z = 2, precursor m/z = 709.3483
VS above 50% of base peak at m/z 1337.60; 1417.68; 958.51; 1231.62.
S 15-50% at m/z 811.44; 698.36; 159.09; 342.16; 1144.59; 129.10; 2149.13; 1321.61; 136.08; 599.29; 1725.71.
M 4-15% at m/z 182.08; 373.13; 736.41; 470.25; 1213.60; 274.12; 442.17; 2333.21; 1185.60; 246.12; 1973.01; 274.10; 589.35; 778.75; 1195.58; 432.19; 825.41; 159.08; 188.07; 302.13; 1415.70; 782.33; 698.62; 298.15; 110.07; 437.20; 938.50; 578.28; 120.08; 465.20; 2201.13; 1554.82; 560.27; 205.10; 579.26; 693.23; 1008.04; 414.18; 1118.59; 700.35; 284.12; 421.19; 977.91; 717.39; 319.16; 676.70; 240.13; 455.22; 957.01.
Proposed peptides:
1. GESWFLVEKHW (prob. 99%)
Modifications: none; Matched intensity: 55%; Bonds covered: 9 of 10; From protein: Ubiquitin carboxyl-terminal hydrolase 11 (USP11, P51784); Position in protein: 99-109; Observed mass: 1416.682 Da
Fragment assignments:
y1 +W: 205.10
y2 +H: 342.16
y3 +K: 470.25
y4 +E: 599.29
y5 +V: 698.36
y6 +L: 811.44
y7 +F: 958.51
y8 +W: 1144.59
y9 +S: 1231.62
b3 +GES: 274.10
b10: 1213.60
b4-H2O: 442.17
b10-H2O: 1195.58
a2: 159.08
a10: 1185.60
precursor-H2O^2+: 700.35
precursor: 1417.68
SW-CO internal: 246.12
SW internal: 274.12
SWF internal: 421.19
H immonium: 110.07
F immonium: 120.08
W immonium: 159.09

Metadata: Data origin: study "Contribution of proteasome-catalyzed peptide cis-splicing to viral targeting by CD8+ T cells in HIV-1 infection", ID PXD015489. Organism of origin: Homo sapiens. Sample conditions: strain: C8166; material: T cell line cells; treatment: uninfected; extract: HLA class I-bound peptides (W6/32 immunoprecipitation). Enzyme: none (no digestion step). Mass spectrometer: Orbitrap Fusion Lumos.